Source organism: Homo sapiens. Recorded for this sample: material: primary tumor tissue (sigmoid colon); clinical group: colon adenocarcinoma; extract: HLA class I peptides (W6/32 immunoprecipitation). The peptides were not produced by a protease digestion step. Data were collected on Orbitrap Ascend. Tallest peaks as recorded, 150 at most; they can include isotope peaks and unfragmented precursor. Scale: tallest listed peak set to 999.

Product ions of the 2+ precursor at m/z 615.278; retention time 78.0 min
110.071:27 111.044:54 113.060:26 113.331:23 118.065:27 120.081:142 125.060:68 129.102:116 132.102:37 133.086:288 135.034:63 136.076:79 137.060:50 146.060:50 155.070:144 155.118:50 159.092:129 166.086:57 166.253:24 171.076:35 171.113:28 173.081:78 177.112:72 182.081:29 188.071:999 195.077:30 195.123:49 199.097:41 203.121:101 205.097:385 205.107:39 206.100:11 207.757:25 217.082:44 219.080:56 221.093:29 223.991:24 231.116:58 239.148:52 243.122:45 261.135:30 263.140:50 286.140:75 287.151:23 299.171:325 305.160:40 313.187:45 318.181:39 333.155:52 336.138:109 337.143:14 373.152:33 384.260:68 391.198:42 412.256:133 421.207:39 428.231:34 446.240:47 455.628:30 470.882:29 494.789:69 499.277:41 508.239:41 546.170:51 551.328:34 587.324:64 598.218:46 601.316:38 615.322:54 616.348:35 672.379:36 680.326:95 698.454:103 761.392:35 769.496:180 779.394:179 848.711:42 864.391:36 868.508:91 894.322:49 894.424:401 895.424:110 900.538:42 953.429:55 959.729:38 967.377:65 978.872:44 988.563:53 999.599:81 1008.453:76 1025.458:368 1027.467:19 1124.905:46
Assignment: KEYSTAVDMW (confident, 99%)
Formula: C55H80N12O18S; Matched intensity: 27%
Fragment matches: y1 (205.097) | y2 (336.138) | b3 (421.207) | b4 (508.239) | b6 (680.326) | b7 (779.394) | b8 (894.424) | b9 (1025.458) | b7-H2O (761.392) | internal AVD (286.140) | immonium Y (136.076) | immonium W (159.092) | y1 iso1 (206.100) | y2 iso1 (337.143) | b8 iso1 (895.424)